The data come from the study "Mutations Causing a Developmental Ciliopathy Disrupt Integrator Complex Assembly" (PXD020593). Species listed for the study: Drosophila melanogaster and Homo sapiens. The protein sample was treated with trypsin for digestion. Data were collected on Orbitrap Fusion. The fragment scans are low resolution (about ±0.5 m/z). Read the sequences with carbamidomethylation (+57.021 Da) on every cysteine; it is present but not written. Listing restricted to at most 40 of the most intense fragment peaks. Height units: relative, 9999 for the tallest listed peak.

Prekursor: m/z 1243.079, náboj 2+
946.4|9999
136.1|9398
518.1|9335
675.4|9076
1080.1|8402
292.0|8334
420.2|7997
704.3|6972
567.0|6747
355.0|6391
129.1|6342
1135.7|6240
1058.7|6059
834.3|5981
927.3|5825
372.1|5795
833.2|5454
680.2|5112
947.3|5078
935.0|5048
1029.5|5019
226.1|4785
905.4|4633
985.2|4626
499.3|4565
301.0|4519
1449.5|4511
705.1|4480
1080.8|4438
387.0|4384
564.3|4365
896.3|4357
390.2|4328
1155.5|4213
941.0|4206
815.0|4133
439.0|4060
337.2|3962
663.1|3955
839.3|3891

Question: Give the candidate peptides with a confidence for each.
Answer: YQQFLNQNPNYEIEWQTNR
ID confidence: 99%

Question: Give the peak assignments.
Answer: {"b2": 292.0, "y3": 390.2, "b3": 420.2, "y4": 518.1, "b4": 567.0, "b5-NH3": 663.1, "b5": 680.2, "y5": 704.3, "y6": 833.2, "y7": 946.4, "y7 isotope": 947.3, "y11": 1449.5}

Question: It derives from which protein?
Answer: Zinc finger matrin-type protein CG9776 (CG9776, Q9V468, Drosophila melanogaster), residues 574 to 592; the same sequence is also encoded elsewhere (other genes: 1).

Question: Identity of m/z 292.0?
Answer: m/z 292.0 corresponds to b2, i.e. the first 2 residues (YQ), charge 1+.

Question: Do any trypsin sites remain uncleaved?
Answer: No missed sites.

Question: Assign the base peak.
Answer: m/z 946.4, ion y7, the last 7 residues (IEWQTNR), charge 1+.